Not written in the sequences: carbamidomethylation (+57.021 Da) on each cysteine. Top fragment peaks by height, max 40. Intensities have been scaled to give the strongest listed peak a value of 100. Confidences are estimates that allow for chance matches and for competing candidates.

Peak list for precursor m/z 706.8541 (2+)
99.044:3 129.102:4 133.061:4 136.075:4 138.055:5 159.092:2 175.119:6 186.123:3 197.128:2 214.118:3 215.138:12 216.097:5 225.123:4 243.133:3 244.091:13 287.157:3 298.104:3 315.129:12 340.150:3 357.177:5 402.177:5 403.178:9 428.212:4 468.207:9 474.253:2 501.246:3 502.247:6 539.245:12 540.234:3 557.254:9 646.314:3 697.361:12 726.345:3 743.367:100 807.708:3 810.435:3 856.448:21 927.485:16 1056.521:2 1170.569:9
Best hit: EIDQALPGAS(+27.99)VER, probability 80%
Fragment matches: 175.119: y1+; 646.314: y6+; 743.367: y7+; 856.448: y8+; 927.485: y9+; 1170.569: y11+; 243.133: b2+; 557.254: b5+; 726.345: y7-NH3+; 225.123: b2-H2O+; 340.150: b3-H2O+; 468.207: b4-H2O+; 539.245: b5-H2O+; 540.234: b5-NH3+; 215.138: a2+; 216.097: internal-DQ-CO; 244.091: internal-DQ; 315.129: internal-DQA; 357.177: internal-IDQ; 428.212: internal-IDQA

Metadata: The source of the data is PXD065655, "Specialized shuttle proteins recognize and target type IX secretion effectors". Organism of origin: Flavobacterium johnsoniae. Experimental condition: strain: CJ1827 (streptomycin-resistant derivative of ATCC 17061); material: cell lysate; medium: Casitone Yeast Extract (CYE); extract: anti-GFP co-immunoprecipitation after DSSO cross-linking. enzyme=trypsin. For these measurements the instrument was Q Exactive Plus. Charge deconvolution was applied to those fragments whose charge was readable.